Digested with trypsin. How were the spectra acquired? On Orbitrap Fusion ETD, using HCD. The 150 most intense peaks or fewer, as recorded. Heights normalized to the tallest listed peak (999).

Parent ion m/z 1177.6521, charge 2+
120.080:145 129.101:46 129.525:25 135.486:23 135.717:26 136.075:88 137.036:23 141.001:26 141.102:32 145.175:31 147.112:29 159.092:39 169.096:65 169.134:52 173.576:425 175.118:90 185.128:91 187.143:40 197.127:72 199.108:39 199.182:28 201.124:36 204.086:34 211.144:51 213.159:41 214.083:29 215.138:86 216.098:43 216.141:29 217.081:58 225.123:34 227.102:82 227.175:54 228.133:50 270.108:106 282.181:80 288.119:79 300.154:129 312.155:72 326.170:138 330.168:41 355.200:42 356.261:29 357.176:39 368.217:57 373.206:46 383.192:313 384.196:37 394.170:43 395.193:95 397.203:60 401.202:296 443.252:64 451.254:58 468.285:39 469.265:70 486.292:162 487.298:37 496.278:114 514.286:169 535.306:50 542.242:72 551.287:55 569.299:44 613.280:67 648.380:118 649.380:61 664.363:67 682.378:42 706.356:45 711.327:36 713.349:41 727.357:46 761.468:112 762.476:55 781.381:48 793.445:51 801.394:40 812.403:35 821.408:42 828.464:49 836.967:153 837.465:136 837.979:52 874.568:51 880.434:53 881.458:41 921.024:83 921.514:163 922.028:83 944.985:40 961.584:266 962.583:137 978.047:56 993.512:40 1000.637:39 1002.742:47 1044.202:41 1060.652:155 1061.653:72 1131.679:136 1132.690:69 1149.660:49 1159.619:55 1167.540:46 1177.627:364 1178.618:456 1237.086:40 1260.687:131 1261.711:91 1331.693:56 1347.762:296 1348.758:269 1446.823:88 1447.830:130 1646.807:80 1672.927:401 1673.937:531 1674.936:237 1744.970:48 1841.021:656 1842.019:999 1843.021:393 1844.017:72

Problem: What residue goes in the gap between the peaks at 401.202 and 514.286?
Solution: The spacing of 113.084 matches leucine or isoleucine (L/I), whose residue mass is 113.084.

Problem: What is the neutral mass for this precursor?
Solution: Computed: 2353.290 Da. Method: (m/z − 1.00728) × 2.

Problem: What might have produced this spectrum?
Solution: LADTLPAPEVSEAVSLILNFVR [0.99]

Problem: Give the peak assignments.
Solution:
  175.118 y1
  535.306 y4
  648.380 y5
  761.468 y6
  961.584 y8
  1060.652 y9
  1131.679 y10
  1347.762 y12
  1446.823 y13
  1672.927 y15
  836.967 y15²⁺
  1841.021 y17
  921.024 y17²⁺
  185.128 b2
  300.154 b3
  401.202 b4
  514.286 b5
  682.378 b7
  828.464 y15-NH3²⁺
  383.192 b4-H2O
  496.278 b5-H2O
  664.363 b7-H2O
  373.206 a4
  486.292 a5
  270.108 internal ADT-H2O
  282.181 internal LPA
  288.119 internal ADT
  312.155 internal DTL-H2O
  326.170 internal PEV
  330.168 internal DTL
  395.193 internal PAPE
  542.242 internal PEVSE
  613.280 internal PEVSEA
  120.080 imm. F
  384.196 b4-H2O M+1
  487.298 a5 M+1
  649.380 y5 M+1
  762.476 y6 M+1
  837.465 y15²⁺ M+1
  962.583 y8 M+1
  1061.653 y9 M+1
  1132.690 y10 M+1
  1348.758 y12 M+1
  1447.830 y13 M+1
  1673.937 y15 M+1
  1674.936 y15 M+2
  1842.019 y17 M+1
  1843.021 y17 M+2
  1844.017 y17 M+3

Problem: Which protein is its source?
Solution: WD repeat- and FYVE domain-containing protein 4 (Wdfy4, E9Q2M9), residues 275 to 296.

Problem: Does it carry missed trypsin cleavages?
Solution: There are none.

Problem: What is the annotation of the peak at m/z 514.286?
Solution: The signal at m/z 514.286 corresponds to b5, namely the first 5 residues (LADTL), charge 1+.

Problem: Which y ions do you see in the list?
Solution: y1, y4, y5, y6, y8, y9, y10, y12, y13, y15 and y17.